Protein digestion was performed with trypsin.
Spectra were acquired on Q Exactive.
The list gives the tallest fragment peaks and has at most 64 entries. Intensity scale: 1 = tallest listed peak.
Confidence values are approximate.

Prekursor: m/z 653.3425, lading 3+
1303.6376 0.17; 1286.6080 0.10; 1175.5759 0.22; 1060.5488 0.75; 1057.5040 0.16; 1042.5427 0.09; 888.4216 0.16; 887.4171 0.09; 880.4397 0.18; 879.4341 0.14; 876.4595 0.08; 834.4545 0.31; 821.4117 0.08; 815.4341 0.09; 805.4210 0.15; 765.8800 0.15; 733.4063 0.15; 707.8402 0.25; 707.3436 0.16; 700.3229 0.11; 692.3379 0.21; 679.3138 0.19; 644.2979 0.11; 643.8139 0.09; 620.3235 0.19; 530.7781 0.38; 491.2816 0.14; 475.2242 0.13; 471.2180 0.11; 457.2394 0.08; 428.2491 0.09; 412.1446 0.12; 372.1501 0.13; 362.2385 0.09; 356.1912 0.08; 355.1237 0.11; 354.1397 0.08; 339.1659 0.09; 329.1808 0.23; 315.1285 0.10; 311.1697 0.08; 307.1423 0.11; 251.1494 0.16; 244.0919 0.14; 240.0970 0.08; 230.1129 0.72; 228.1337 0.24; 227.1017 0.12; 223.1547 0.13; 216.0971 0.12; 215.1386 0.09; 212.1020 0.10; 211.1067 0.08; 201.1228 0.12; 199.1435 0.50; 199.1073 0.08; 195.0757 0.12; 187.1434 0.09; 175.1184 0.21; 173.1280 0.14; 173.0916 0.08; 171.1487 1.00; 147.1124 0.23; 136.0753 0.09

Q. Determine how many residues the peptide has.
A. The peptide has 17 residues.

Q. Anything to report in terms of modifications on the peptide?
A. No modifications to list.

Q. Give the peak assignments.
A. 147.1124 y1, 171.1487 a2, 173.1280 VT-CO internal, 187.1434 TL-CO internal, 199.1073 PE-CO internal, 199.1435 b2, 201.1228 VT internal, 212.1020 TQ-H2O internal, 215.1386 TL internal, 216.0971 QD-CO internal, 227.1017 PE internal, 228.1337 QV internal, 230.1129 TQ internal, 244.0919 QD internal, 311.1697 VTQ-H2O internal, 329.1808 VTQ internal, 356.1912 QVQ internal, 362.2385 y3, 372.1501 QQD internal, 428.2491 b4, 457.2394 TQVQ internal, 471.2180 VQQD internal, 491.2816 y4, 530.7781 y9++, 620.3235 y5, 643.8139 y11-NH3++, 707.3436 y12-H2O++, 707.8402 y12-NH3++, 733.4063 y6, 765.8800 y13++, 834.4545 y7, 880.4397 y15++, 1042.5427 y9-H2O, 1060.5488 y9, 1175.5759 y10, 1286.6080 y11-NH3, 1303.6376 y11

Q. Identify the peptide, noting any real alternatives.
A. VVTQVQQDPETLEESKK 99%

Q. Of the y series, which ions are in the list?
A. y1, y3, y4, y5, y6, y7, y9, y10, y11, y13 and y15.

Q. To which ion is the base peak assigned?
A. m/z 171.1487 = a2; the first 2 residues (VV), charge 1+, minus CO.

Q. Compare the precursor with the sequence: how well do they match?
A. theoretical_mz=653.3407; error=+2.7 ppm.

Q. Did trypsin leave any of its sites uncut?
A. Uncut after K16; total 1.